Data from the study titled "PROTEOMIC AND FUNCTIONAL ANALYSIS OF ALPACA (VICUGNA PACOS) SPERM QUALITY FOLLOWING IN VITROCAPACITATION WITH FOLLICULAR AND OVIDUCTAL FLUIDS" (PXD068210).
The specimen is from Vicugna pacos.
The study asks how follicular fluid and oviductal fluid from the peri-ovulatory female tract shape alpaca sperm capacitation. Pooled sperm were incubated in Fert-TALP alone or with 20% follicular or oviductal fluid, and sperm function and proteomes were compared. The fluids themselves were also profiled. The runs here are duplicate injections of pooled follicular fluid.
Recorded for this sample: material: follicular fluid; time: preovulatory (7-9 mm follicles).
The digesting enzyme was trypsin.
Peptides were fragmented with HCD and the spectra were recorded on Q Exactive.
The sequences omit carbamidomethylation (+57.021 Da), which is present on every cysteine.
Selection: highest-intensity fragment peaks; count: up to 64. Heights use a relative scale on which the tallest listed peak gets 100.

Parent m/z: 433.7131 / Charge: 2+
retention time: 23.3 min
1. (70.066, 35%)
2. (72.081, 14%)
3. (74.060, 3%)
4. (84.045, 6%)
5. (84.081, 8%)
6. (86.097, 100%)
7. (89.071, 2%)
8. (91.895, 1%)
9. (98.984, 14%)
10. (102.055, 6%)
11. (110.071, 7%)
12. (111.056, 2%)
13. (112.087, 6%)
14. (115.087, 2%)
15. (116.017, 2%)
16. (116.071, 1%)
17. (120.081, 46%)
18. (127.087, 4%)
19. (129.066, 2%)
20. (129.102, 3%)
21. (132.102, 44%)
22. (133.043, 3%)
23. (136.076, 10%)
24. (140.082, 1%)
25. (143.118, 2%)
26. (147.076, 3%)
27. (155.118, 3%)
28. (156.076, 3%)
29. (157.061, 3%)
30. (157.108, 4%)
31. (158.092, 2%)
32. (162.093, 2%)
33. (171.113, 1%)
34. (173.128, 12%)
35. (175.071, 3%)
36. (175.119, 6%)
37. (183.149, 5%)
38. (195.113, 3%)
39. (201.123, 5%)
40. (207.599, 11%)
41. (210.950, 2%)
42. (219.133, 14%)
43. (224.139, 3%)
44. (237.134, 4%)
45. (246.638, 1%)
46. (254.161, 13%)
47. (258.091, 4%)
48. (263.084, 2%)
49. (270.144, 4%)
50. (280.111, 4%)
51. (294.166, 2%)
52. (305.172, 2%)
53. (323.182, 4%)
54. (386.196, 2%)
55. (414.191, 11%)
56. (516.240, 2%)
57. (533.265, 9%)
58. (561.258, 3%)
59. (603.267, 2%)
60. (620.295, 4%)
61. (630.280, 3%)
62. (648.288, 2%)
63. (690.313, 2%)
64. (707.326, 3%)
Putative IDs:
1) RPCFSSL (0.90)
Molecular formula: C37H59N11O11S | Error: +0.0 ppm | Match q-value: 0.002 | Observed mass: 865.412 Da
Ion assignments:
imm P	70.066
imm L/I	86.097
imm R-NH3	112.087
imm F	120.081
y1	132.102
imm C(cam)	133.043
internal-SS-CO	147.076
internal-SS-H2O	157.061
internal-SS	175.071
y2-H2O	201.123
y2	219.133
b2-NH3	237.134
b2	254.161
internal-PC	258.091
a3	386.196
b3	414.191
a4	533.265
b4	561.258
a5	620.295
b5-H2O	630.280
b5	648.288